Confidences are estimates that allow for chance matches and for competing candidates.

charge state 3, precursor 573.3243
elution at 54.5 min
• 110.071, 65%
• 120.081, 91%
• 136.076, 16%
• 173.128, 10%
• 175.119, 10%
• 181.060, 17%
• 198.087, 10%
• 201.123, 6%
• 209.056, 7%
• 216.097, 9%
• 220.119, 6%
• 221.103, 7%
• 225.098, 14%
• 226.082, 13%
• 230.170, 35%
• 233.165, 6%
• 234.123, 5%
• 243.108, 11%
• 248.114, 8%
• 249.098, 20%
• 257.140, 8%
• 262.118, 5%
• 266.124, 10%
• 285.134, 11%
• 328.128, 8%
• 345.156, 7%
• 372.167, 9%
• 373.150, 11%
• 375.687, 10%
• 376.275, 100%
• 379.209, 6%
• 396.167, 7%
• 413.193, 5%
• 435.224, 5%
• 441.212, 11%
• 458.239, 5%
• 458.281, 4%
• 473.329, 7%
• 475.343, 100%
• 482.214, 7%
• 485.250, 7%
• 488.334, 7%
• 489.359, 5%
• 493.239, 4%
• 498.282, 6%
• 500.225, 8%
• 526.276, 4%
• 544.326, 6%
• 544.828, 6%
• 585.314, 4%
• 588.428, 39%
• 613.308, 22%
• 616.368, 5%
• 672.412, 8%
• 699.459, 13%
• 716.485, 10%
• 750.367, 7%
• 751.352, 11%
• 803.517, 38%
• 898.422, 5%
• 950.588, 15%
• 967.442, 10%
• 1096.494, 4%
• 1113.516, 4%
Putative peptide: QNFIQHFSQIVK[TMT6plex], confident
Mods: a TMT 6/10/11-plex tag on K12; Intensity explained: 76%; From protein: Farnesyl pyrophosphate synthase (Fdps, Q920E5)
Fragment assignments:
- 110.071: immonium H
- 120.081: immonium F
- 198.087: int(SQ-H2O)
- 216.097: int(SQ)
- 225.098: b2-H2O
- 226.082: b2-NH3
- 230.170: tag ion
- 234.123: int(NF-CO)
- 243.108: b2
- 257.140: int(HF-CO)
- 262.118: int(NF)
- 266.124: int(QH)
- 285.134: int(HF)
- 372.167: b3-H2O
- 373.150: b3-NH3
- 375.687: b6-H2O(2+)
- 376.275: y1
- 379.209: int(IQH)
- 413.193: int(QHF)
- 475.343: y2
- 485.250: b4-H2O
- 500.225: int(QHFS)
- 526.276: int(FIQH)
- 544.326: y7(2+)
- 544.828: y7(2+) iso1
- 588.428: y3
- 613.308: b5-H2O
- 699.459: y4-NH3
- 716.485: y4
- 750.367: b6-H2O
- 751.352: b6-NH3
- 803.517: y5
- 898.422: b7-NH3
- 950.588: y6
- 1113.516: b9-NH3

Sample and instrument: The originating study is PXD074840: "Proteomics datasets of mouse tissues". Biological source: Mus musculus. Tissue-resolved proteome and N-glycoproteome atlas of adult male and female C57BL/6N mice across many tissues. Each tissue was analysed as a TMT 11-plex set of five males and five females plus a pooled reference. Experimental condition: strain: C57BL/6N; sex: male and female mixed in TMT set. Protease used: trypsin. Fragment spectra were generated by HCD and measured on Orbitrap Exploris 240.